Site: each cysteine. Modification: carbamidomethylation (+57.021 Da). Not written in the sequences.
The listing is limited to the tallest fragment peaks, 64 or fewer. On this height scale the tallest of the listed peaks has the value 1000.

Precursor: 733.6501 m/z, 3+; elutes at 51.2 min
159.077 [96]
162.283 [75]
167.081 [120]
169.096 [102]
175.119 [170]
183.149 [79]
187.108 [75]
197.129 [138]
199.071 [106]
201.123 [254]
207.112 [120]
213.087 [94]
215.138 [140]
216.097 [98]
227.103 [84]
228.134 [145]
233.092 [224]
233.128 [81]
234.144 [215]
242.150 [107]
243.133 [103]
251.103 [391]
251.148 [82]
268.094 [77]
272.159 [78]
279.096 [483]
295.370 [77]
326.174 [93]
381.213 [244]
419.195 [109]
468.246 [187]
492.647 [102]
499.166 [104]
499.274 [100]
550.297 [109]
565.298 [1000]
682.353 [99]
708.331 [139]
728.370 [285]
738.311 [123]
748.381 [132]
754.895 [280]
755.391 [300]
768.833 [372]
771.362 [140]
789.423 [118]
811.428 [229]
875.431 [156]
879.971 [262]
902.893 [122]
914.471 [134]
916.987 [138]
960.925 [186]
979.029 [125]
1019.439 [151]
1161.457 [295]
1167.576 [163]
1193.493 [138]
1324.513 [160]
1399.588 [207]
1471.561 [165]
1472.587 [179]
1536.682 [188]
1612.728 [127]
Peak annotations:
* 565.298 = y5
* 279.096 = b2
* 251.103 = a2
* 768.833 = y12++
* 1161.457 = b10
* 728.370 = y6
* 381.213 = y3
* 234.144 = y2
* 1399.588 = y11
* 468.246 = y4
* 960.925 = y16++
* 1471.561 = b12
* 1324.513 = b11
* 875.431 = y7
* 902.893 = y15-NH3++
* 419.195 = internal-PSFS
* 251.148 = internal-IH
Interpretation: YDVDGIHMDDYFYPSFSK
Estimated probability: 99%
Other candidates: none found
Calculated monoisotopic mass: 2197.9303 Da; Mass error: -0.8 ppm; Intensity explained: 42%; Bonds covered: 10 of 17; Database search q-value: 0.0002; Protein match: Glycosyl hydrolase-like 10 domain-containing protein (ANACAC_03512, B0MIQ7); Location: 227-244; Observed mass: 2197.928 Da; Order not fixed by the main ion series: Y1-D2, V3-I6, M8-D10, S17-K18

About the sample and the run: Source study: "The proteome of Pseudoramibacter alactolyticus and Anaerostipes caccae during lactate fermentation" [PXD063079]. Species listed for the study: Anaerostipes caccae and Pseudoramibacter alactolyticus. Protease used: trypsin. Run on Q Exactive, fragmented with HCD.